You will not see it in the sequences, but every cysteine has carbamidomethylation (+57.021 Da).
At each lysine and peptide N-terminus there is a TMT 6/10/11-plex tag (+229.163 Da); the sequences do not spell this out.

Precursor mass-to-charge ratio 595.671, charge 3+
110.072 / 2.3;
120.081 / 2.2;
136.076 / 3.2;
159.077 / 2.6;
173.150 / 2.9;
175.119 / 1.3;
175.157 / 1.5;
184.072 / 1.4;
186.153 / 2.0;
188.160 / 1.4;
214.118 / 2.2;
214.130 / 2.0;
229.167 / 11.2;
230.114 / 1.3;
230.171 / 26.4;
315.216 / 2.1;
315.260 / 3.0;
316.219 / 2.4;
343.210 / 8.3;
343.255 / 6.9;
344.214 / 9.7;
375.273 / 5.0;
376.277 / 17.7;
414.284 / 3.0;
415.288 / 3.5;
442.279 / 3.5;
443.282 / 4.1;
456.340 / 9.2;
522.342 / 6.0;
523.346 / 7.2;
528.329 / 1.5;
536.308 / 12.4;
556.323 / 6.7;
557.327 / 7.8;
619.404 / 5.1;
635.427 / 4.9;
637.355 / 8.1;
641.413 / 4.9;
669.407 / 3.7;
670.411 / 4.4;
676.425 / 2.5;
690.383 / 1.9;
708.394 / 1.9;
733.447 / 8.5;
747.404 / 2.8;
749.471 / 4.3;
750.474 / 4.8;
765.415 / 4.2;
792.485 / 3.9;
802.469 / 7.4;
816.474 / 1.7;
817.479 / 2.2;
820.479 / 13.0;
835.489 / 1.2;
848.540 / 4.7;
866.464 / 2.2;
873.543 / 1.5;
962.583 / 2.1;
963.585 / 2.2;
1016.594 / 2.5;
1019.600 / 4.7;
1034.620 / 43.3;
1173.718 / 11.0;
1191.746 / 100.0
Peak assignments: 136.076 (Imm-Y), 230.114 (int TGA), 230.171 (tag ion), 315.260 (a1), 343.255 (b1), 376.277 (y1), 456.340 (b2), 536.308 (y2), 619.404 (b3), 637.355 (y3), 676.425 (b4), 690.383 (y4-H2O), 708.394 (y4), 733.447 (b5), 747.404 (y5-H2O), 765.415 (y5), 792.485 (a6), 802.469 (b6-H2O), 820.479 (b6), 866.464 (y6)
Match: IIYGGSVTGATCK
Confidence: 0.99
Molecular formula: C73[13C]8H135N17[15N]2O23S; Calculated monoisotopic mass: 1783.9908 Da; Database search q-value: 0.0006; Protein match: Triosephosphate isomerase (TPI1, P60174); Observed mass: 1783.991 Da

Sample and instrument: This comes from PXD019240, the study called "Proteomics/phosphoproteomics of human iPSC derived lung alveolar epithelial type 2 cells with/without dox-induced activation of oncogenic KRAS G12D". The biological source of the sample is Homo sapiens. The sample: strain: iPSC line with NKX2-1 GFP and SFTPC tdTomato reporters; material: iPSC-derived alveolar epithelial type 2 cells; genotype: doxycycline-inducible KRAS G12D in AAVS1; extract: whole proteome; tmt mix: doxycycline vs vehicle. Protein digestion was performed with trypsin. Instrument: Q Exactive HF-X. Peaks come from MaxQuant's processed lists, in which most multiply charged fragments are given as 1+.